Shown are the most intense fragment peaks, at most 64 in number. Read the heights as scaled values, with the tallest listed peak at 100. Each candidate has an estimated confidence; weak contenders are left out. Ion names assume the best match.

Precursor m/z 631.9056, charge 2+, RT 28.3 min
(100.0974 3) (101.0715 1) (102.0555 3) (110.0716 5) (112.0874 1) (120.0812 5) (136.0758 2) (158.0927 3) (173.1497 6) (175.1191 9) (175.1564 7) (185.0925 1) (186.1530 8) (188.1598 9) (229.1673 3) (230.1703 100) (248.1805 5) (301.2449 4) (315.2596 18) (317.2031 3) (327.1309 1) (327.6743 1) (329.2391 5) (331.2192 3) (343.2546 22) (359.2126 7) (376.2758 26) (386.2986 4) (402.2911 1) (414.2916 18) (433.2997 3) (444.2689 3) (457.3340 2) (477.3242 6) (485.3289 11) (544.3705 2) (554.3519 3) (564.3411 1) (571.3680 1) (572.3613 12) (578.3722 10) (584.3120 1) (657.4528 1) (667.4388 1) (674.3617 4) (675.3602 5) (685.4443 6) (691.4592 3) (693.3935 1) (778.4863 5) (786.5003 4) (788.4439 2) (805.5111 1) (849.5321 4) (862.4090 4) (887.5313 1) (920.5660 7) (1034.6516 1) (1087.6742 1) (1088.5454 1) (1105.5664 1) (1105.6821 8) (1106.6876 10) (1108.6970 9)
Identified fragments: {"y1": 376.2758, "y2": 477.3242, "y3": 578.3722, "y4": 691.4592, "y5": 778.4863, "y6": 849.5321, "y7": 920.5660, "b1": 343.2546, "b2": 414.2916, "b3": 485.3289, "b4": 572.3613, "b5": 685.4443, "b6": 786.5003, "b4-18": 554.3519, "b5-18": 667.4388, "a1": 315.2596, "a2": 386.2986, "a3": 457.3340, "a5": 657.4528, "cleaved tag": 230.1703}
Best match: [TMT6plex]-LAASLTTK[TMT6plex] - almost certain
Mods: a TMT 6/10/11-plex tag on the N-terminus and a TMT 6/10/11-plex tag on K8
Matched intensity: 62%
Bond coverage: 7 of 7
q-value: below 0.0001
Protein match: Cytochrome b-c1 complex subunit 2, mitochondrial (uqcrc2b, Q6IQ59)
Observed mass: 1261.797 Da

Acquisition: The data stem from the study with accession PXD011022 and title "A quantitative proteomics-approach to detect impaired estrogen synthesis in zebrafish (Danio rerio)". The sample was prepared from Danio rerio. Tissue homogenized in urea/thiourea/CHAPS/TEAB; TCEP reduction, iodoacetamide alkylation, overnight trypsin digestion; TMT-6plex labelling and pooling; nanoLC gradient 5–95% acetonitrile, data-dependent acquisition on Q Exactive. Experimental condition: material: testis; time: 21 days exposure. Cleavage enzyme: trypsin. Analysis was carried out on Q Exactive.